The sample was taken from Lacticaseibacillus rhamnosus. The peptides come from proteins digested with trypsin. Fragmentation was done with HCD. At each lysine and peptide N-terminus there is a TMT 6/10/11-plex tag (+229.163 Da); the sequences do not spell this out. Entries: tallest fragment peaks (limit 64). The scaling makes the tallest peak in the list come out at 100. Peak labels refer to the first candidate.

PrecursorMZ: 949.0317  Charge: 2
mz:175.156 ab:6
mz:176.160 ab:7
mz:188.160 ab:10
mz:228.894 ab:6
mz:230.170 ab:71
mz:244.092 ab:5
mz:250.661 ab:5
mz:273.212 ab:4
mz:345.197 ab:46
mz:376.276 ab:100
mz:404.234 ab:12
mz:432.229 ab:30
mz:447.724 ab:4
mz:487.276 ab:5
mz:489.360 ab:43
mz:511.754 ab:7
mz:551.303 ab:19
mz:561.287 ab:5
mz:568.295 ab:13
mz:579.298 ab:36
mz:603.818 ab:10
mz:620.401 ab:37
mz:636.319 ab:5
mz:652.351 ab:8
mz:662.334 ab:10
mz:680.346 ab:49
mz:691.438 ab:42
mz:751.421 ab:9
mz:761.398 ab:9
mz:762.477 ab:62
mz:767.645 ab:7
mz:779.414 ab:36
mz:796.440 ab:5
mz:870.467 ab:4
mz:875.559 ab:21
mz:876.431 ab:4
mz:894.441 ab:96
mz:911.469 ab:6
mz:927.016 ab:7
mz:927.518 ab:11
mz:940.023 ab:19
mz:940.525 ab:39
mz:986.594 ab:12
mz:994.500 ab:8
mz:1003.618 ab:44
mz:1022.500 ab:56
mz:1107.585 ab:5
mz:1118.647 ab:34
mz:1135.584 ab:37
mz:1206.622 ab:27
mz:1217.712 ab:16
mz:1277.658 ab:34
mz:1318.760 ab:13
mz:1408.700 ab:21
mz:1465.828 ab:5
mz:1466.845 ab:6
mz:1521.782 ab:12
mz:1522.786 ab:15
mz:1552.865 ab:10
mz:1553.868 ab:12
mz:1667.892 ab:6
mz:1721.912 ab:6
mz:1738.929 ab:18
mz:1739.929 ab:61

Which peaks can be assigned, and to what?
376.276 = y1, 489.360 = y2, 620.401 = y3, 691.438 = y4, 762.477 = y5, 875.559 = y6, 1003.618 = y7, 1118.647 = y8, 1217.712 = y9, 1318.760 = y10, 1465.828 = y11, 1552.865 = y12, 345.197 = b1, 432.229 = b2, 579.298 = b3, 680.346 = b4, 779.414 = b5, 894.441 = b6, 1022.500 = b7, 1135.584 = b8, 1206.622 = b9, 1277.658 = b10, 1408.700 = b11, 1521.782 = b12, 986.594 = y7-NH3, 561.287 = b3-H2O, 662.334 = b4-H2O, 761.398 = b5-H2O, 876.431 = b6-H2O, 404.234 = a2, 551.303 = a3, 652.351 = a4, 751.421 = a5, 994.500 = a7, 1107.585 = a8, 940.023 = precursor-H2O++, 940.525 = precursor-NH3++, 244.092 = internal-DQ, 230.170 = whole tag, 1522.786 = b12 M+1, 1553.868 = y12 M+1

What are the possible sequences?
DSFTVDQIAAMIK - confident